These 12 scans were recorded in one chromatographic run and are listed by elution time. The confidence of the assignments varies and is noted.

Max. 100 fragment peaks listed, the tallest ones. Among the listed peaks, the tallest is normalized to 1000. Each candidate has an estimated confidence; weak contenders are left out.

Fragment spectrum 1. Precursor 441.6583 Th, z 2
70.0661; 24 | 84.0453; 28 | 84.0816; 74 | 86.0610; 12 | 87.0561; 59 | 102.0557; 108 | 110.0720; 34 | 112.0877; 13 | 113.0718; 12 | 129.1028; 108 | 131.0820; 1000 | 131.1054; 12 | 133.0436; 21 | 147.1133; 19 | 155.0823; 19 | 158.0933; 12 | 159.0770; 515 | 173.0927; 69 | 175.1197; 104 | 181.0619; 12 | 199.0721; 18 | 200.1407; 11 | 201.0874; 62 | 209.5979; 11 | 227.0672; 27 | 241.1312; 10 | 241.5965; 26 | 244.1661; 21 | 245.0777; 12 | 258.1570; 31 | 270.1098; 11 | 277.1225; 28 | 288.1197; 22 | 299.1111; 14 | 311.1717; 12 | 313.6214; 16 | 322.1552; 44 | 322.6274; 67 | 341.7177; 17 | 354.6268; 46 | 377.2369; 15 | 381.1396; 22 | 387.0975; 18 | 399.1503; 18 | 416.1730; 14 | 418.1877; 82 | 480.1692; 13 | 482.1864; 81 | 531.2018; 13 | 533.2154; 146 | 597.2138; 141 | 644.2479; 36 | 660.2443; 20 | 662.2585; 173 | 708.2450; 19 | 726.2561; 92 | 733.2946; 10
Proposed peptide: unassigned

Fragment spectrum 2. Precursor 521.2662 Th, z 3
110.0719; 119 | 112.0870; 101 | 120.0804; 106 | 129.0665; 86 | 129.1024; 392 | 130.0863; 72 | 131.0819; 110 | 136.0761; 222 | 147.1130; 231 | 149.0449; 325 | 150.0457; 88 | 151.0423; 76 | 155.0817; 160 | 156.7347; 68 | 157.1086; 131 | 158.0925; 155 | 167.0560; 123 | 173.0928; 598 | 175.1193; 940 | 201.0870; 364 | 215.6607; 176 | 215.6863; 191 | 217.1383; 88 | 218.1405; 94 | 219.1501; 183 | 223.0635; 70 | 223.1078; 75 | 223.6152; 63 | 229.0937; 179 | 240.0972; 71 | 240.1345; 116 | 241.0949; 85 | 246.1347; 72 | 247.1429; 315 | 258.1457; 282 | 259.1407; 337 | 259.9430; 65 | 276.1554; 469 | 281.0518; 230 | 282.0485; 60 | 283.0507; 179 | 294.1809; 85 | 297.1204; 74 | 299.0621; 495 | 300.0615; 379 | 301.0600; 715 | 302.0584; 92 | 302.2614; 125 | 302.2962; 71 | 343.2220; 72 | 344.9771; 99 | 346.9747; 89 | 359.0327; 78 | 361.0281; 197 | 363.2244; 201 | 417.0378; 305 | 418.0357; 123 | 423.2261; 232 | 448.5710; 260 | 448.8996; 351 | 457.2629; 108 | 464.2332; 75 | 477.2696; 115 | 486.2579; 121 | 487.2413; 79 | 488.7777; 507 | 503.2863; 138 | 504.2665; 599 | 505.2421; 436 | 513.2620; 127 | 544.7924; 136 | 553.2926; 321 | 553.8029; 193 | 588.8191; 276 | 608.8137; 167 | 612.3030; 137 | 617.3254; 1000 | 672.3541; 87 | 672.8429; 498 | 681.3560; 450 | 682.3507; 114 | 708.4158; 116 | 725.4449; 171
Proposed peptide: AEQGAEGGHPTVRPR 0.98
Peaks accounted for: 110.07: immonium H | 112.09: immonium R-17 | 157.11: y1-18 | 158.09: y1-17 | 173.09: a2 | 175.12: y1 | 201.09: b2 | 363.22: y6^2 | 488.78: y9^2 | 553.29: y10^2 | 588.82: y11^2 | 608.81: y12-17^2 | 617.33: y12^2 | 672.35: y13-18^2 | 672.84: y13-17^2 | 681.36: y13^2 | 708.42: y6-17 | 725.44: y6

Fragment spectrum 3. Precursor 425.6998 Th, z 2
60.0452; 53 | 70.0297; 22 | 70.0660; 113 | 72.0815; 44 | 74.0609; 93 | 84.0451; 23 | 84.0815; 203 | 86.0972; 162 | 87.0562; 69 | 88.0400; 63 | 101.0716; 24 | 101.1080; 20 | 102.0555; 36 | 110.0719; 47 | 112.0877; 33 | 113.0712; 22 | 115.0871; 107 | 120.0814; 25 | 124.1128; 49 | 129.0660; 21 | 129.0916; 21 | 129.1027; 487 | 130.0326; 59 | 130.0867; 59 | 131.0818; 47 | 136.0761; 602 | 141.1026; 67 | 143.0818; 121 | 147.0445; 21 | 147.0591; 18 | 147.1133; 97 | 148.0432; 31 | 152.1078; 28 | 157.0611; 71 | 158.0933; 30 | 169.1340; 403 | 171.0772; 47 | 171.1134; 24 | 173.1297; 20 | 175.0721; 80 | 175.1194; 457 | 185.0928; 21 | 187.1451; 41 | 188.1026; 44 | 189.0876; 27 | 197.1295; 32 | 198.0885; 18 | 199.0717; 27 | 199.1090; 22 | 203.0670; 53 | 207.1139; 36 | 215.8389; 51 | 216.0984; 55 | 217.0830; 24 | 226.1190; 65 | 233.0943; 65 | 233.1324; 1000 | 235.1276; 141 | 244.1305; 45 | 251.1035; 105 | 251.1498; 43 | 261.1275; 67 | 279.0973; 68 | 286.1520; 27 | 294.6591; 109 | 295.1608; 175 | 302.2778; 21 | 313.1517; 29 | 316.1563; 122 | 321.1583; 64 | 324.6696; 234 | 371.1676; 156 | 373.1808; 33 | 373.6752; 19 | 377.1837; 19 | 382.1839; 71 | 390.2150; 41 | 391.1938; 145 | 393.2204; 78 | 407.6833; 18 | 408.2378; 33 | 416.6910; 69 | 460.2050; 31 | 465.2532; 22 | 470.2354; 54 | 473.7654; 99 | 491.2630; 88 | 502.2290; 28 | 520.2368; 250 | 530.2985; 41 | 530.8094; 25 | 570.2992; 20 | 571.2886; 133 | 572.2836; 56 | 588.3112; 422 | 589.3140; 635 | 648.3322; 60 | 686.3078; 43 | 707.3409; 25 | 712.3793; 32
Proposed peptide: KSDEDTR 0.35; another sequence or form 0.65
Peaks accounted for: 60.05: immonium S | 74.06: immonium T | 84.05: immonium E-18 | 84.08: immonium K-17 | 88.04: immonium D | 101.11: a1 | 102.06: immonium E | 112.09: immonium R-17 | 158.09: y1-17 | 175.12: y1 | 199.11: b2-17 | 313.15: b3-18 | 373.18: y3-18 | 391.19: y3 | 416.69: precursor-18^2 | 460.21: b4 | 502.23: y4-18 | 520.24: y4

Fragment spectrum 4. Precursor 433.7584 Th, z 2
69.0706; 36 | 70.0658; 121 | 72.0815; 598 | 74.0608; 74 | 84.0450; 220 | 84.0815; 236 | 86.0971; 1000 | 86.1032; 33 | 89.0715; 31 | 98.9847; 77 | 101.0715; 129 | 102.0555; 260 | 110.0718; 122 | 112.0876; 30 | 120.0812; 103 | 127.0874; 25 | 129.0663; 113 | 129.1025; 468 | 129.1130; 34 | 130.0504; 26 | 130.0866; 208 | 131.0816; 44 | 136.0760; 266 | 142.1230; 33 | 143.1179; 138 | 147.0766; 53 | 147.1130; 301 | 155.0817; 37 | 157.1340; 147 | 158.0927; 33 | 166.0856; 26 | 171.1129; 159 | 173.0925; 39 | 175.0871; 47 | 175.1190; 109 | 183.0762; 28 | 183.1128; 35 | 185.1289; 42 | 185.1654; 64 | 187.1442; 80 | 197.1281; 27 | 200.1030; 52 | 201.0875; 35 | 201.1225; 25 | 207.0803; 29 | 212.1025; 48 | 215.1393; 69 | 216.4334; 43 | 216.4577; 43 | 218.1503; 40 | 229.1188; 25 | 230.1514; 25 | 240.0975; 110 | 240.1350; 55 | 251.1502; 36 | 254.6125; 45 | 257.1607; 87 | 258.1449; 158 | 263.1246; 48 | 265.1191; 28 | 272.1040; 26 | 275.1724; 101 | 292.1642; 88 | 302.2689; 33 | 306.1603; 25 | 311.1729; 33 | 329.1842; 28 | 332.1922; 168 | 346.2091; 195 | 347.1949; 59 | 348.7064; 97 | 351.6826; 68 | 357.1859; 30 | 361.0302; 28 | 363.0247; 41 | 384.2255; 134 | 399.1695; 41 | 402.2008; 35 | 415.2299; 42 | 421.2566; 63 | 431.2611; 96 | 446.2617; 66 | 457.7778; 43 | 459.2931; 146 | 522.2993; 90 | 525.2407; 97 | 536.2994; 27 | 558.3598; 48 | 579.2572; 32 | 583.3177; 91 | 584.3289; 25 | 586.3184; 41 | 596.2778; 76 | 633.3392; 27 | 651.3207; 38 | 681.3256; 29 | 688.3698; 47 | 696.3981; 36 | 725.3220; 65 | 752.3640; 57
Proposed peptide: VALHVAEK 0.90
Peaks accounted for: 72.08: immonium V | 84.05: immonium E-18 | 84.08: immonium K-17 | 86.10: immonium L/I | 102.06: immonium E | 110.07: immonium H | 129.10: y1-18 | 130.09: y1-17 | 143.12: a2 | 147.11: y1 | 171.11: b2 | 258.14: y2-18 | 292.16: y5^2 | 329.18: y3-18 | 347.19: y3 | 348.71: y6^2 | 384.23: y7^2 | 421.26: b4 | 446.26: y4 | 583.32: y5

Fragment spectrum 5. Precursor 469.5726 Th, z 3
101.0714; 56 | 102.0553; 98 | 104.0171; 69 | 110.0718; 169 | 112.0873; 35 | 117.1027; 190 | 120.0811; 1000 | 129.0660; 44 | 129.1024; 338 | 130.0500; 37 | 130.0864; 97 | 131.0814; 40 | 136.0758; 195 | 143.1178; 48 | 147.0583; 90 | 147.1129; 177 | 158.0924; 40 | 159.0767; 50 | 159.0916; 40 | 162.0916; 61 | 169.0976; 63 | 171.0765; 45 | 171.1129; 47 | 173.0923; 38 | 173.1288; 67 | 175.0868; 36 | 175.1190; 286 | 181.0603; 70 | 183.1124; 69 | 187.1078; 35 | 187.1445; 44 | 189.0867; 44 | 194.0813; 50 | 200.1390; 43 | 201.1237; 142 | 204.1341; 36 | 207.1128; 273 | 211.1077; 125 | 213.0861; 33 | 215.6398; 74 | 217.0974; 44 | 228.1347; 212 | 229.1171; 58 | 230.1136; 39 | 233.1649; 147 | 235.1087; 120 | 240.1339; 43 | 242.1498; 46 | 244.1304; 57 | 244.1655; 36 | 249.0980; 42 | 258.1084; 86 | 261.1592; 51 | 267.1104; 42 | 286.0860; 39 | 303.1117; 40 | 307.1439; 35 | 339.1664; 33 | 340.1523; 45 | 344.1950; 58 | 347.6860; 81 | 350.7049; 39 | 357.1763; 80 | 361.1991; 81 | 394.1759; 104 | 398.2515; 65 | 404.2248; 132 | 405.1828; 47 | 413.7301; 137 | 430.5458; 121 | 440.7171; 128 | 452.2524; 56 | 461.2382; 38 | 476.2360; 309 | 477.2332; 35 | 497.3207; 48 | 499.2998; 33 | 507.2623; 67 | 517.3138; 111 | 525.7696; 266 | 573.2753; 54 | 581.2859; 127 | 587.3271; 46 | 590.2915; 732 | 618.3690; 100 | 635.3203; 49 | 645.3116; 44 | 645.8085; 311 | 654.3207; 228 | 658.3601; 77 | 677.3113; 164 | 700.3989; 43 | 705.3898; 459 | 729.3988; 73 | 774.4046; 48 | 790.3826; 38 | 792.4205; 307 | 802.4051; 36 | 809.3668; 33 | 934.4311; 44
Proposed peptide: VQEVAGESEFRR 0.98
Peaks accounted for: 101.07: immonium Q | 102.06: immonium E | 112.09: immonium R-17 | 120.08: immonium F | 158.09: y1-17 | 175.12: y1 | 200.14: a2 | 211.11: b2-17 | 228.13: b2 | 258.11: int. AGE | 339.17: b3-18 | 340.15: b3-17 | 347.69: y5^2 | 357.18: b3 | 440.72: y7^2 | 476.24: y8^2 | 525.77: y9^2 | 581.29: y10-18^2 | 590.29: y10^2 | 645.31: y11-18^2 | 645.81: y11-17^2 | 654.32: y11^2 | 934.43: y8-17

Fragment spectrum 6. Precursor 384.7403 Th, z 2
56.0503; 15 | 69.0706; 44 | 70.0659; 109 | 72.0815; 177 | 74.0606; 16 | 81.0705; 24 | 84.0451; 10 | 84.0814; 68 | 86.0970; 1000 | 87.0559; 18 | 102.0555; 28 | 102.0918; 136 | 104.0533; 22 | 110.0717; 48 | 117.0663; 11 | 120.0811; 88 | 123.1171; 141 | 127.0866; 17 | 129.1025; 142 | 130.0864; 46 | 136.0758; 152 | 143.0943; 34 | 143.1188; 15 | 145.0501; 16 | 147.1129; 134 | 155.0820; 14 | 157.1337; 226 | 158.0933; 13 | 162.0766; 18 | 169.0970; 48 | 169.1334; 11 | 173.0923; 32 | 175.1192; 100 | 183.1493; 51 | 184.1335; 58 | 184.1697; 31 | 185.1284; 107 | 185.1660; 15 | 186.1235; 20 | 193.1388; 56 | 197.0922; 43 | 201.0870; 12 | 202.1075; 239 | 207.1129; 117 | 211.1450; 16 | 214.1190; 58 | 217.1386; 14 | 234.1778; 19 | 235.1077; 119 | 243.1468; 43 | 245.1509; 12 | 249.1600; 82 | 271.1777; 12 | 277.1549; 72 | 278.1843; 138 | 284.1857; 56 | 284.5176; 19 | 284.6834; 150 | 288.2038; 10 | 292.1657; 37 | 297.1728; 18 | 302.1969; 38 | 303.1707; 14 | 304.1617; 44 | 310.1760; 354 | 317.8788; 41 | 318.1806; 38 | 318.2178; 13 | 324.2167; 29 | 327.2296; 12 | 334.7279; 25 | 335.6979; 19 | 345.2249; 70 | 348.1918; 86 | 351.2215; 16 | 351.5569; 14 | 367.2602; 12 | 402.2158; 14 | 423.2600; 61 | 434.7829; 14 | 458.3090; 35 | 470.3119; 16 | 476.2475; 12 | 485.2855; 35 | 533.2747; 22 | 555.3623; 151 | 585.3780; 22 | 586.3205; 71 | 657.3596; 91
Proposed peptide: no reliable match

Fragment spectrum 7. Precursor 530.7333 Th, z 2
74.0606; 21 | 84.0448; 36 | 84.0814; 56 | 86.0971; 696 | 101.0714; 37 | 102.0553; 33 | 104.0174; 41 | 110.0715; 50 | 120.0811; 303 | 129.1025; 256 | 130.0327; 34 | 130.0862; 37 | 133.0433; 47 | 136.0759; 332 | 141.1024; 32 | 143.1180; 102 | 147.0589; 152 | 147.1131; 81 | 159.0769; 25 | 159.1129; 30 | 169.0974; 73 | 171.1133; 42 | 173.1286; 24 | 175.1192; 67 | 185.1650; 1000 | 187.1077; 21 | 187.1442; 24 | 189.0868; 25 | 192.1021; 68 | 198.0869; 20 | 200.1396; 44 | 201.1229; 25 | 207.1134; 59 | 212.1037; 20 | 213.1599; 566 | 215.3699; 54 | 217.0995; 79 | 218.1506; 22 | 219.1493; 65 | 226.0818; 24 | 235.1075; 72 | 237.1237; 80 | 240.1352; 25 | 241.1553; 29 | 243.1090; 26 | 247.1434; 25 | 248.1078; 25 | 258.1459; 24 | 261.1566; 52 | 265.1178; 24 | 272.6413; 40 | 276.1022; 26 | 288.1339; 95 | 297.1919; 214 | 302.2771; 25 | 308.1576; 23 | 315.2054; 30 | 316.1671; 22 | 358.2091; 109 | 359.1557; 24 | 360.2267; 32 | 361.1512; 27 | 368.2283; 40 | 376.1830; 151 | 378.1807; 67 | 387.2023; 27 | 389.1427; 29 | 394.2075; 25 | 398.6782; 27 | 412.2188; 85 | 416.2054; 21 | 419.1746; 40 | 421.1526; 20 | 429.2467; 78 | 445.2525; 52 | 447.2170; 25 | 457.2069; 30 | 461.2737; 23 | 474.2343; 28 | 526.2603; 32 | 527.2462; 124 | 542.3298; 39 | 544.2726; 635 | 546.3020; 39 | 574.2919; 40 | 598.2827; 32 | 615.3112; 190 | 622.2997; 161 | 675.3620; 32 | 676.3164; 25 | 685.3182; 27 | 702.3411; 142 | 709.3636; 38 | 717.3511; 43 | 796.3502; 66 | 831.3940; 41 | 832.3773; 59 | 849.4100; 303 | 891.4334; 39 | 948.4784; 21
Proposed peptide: no confident match

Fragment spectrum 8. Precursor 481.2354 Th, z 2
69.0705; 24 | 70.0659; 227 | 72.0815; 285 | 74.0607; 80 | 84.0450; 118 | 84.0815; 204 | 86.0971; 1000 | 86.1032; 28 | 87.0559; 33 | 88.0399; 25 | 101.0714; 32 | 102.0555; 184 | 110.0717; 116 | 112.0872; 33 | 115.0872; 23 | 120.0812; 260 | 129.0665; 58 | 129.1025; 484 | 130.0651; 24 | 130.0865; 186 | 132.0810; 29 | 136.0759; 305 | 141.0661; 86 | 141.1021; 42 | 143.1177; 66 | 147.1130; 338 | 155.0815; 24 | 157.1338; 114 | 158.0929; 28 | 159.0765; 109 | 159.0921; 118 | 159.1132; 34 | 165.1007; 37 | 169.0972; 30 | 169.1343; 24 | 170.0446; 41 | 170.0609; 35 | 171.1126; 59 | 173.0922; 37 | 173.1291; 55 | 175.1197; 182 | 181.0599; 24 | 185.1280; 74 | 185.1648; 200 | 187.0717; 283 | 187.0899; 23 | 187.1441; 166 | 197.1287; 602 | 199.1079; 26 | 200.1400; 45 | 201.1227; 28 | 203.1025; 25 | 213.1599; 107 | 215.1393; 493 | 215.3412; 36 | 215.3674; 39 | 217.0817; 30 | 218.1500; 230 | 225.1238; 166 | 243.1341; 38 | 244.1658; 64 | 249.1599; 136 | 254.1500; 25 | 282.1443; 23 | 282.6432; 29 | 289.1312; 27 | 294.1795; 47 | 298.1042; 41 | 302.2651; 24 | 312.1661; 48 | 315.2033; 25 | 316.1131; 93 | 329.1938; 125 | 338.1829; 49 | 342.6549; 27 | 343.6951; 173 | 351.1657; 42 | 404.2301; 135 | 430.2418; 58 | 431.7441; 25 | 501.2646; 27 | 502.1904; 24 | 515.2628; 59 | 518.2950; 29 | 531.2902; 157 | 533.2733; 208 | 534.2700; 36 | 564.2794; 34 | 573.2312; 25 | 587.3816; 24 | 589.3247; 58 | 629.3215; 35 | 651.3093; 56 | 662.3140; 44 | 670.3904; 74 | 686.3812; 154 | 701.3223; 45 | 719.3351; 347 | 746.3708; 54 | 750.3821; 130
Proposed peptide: ELGEEWAK 0.98
Peaks accounted for: 84.05: immonium E-18 | 84.08: immonium K-17 | 86.10: immonium L/I | 102.06: a1 | 129.10: y1-18 | 130.09: y1-17 | 147.11: y1 | 159.09: immonium W | 200.14: y2-18 | 201.12: y2-17 | 215.14: a2 | 218.15: y2 | 225.12: b2-18 | 243.13: b2 | 282.14: b3-18 | 298.10: int. GEE-18 | 316.11: int. GEE | 351.17: y6-18^2 | 404.23: y3 | 502.19: int. GEEW | 515.26: y4-18 | 533.27: y4 | 662.31: y5 | 701.32: y6-18 | 719.34: y6

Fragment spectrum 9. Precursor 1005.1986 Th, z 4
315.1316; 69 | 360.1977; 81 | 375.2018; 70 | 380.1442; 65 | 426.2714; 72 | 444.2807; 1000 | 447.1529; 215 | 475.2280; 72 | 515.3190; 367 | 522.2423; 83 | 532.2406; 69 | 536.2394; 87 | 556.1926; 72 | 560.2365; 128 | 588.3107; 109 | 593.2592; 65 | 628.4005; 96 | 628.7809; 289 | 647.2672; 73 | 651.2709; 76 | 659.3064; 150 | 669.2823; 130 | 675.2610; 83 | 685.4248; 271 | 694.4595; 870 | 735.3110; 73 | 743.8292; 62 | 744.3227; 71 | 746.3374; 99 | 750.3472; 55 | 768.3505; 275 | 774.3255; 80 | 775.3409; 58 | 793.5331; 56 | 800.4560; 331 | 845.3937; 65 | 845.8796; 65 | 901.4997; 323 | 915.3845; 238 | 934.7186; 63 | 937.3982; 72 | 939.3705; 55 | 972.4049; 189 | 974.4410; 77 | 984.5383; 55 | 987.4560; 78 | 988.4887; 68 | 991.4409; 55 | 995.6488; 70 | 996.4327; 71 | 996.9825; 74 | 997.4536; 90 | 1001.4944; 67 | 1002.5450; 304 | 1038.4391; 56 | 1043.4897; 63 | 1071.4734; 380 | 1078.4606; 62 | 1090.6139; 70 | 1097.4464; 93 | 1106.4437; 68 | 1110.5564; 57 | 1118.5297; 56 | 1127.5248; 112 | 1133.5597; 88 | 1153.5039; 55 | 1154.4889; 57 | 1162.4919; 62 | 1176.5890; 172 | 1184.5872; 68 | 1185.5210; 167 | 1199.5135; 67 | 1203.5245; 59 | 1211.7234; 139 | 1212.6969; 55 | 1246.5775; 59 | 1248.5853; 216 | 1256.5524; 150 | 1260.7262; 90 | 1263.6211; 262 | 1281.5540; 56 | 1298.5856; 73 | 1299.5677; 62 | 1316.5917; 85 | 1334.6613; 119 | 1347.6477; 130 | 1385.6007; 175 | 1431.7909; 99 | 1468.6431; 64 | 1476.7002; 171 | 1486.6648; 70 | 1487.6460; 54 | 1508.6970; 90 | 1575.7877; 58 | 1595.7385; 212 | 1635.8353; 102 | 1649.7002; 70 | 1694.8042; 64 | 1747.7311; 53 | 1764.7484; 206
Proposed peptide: none found

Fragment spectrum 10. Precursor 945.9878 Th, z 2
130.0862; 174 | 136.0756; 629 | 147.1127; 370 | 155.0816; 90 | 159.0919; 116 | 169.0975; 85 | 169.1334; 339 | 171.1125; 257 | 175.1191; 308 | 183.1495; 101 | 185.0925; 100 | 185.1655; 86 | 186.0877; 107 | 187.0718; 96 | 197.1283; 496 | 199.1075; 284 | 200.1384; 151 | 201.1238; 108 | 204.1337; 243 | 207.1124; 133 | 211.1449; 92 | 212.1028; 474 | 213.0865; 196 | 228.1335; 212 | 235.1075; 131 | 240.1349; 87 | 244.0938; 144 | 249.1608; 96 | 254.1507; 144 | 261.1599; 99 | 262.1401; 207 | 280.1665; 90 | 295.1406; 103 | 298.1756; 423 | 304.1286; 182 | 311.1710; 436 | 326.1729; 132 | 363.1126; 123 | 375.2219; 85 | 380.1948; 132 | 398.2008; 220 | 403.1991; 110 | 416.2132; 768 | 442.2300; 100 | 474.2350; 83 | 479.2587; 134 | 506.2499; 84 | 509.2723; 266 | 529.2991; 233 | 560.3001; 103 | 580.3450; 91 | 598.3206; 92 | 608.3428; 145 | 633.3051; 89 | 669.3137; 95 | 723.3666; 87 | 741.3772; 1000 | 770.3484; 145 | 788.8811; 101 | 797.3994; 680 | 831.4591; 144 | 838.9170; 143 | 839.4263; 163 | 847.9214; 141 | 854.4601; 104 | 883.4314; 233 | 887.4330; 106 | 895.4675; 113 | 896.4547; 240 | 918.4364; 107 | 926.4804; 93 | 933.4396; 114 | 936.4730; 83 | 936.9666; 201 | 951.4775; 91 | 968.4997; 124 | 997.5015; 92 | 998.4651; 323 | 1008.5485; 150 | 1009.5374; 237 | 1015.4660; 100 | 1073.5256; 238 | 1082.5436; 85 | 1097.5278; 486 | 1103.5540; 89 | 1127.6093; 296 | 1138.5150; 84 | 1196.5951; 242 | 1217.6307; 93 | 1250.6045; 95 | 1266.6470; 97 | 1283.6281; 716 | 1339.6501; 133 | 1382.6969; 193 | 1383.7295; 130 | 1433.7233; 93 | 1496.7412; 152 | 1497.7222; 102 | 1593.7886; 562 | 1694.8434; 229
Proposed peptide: unidentified

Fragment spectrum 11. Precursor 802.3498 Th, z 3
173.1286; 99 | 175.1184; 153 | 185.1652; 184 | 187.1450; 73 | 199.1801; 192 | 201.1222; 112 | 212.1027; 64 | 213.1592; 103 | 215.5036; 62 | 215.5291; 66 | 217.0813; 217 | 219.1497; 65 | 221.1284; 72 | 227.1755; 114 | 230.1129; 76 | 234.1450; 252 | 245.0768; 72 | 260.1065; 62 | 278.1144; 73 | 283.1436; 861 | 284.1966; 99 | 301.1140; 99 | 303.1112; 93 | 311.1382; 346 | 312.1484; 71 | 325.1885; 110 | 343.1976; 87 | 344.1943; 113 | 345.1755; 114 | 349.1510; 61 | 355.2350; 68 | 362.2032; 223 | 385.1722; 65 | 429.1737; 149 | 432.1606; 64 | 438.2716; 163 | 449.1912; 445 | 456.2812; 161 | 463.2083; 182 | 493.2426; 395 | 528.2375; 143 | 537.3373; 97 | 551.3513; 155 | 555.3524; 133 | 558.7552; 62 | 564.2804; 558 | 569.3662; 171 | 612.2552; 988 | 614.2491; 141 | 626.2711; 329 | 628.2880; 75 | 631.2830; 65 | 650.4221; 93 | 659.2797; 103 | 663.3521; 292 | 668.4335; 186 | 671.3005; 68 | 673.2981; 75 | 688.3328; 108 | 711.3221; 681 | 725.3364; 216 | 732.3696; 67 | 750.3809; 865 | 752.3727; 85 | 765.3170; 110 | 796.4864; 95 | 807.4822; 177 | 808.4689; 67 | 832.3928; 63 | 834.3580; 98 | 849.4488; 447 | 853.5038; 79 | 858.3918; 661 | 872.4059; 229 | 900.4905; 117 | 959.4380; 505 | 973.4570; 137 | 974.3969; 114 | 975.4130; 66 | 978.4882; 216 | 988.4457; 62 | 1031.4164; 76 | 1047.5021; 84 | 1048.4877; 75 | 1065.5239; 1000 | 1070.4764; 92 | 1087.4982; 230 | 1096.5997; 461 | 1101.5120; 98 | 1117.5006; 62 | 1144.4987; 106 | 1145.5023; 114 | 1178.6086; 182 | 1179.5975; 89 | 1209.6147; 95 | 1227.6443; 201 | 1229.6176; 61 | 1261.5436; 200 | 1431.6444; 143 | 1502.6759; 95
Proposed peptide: RDNNETSDSIEIGNNDNNNNR 0.25; another sequence or form 0.75
Peaks accounted for: 175.12: y1 | 614.25: y5-17 | 631.28: y5 | 974.40: y8 | 1031.42: y9 | 1144.50: y10 | 1145.50: y10 13C | 1261.54: b11 | 1431.64: b13
Probably mixed in: IIGATIVGAGAGDMISEVSVAMQSK, 3+, precursor 802.42. Ions: 227.18: b2 | 234.15: y2 | 284.20: b3 | 362.20: y3 | 456.28: b5 | 493.24: y4 | 564.28: y5 | 569.37: b6 | 668.43: b7 | 750.38: y7 | 796.49: b9 | 849.45: y8 | 853.50: b10 | 978.49: y9 | 1065.52: y10 | 1096.60: b13

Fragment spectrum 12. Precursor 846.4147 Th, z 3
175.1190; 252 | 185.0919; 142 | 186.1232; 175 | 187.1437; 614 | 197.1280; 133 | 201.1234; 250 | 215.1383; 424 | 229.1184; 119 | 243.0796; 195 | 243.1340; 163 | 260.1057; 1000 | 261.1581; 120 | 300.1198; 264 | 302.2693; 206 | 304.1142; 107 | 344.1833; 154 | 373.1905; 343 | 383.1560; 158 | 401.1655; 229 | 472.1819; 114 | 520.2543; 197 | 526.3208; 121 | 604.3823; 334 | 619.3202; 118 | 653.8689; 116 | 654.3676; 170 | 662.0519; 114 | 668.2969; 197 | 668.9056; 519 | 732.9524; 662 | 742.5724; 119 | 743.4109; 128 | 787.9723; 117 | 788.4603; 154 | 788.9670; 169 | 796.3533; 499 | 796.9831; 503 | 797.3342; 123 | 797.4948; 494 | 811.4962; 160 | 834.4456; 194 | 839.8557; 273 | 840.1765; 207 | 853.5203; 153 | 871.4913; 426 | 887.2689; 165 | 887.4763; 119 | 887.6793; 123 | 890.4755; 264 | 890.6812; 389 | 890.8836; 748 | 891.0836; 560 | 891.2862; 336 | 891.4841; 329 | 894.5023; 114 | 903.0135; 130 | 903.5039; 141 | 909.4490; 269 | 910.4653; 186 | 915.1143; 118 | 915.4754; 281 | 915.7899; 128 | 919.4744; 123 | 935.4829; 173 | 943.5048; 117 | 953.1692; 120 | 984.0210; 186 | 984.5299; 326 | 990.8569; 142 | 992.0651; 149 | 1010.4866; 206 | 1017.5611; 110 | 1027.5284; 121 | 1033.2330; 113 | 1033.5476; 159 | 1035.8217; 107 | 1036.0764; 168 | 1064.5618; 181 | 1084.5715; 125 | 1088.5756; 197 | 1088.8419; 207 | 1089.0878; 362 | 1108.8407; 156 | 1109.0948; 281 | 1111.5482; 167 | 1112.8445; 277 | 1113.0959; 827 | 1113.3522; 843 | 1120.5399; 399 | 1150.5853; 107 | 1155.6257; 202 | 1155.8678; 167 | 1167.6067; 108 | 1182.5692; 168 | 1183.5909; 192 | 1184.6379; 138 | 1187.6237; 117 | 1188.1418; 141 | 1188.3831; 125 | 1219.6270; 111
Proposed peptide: no reliable match

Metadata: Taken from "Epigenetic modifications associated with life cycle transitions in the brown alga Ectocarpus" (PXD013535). The sample analysed here came from Ectocarpus siliculosus. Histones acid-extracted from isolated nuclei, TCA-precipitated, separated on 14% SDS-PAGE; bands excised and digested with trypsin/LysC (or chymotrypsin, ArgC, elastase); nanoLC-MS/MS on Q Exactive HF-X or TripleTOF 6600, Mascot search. Sample details: strain: Ec32; material: histones from isolated nuclei; extract: acid-extracted histones, SDS-PAGE gel band, protease digest. Protease for the digest: trypsin. Instrument: Q Exactive HF-X (fragmentation by HCD).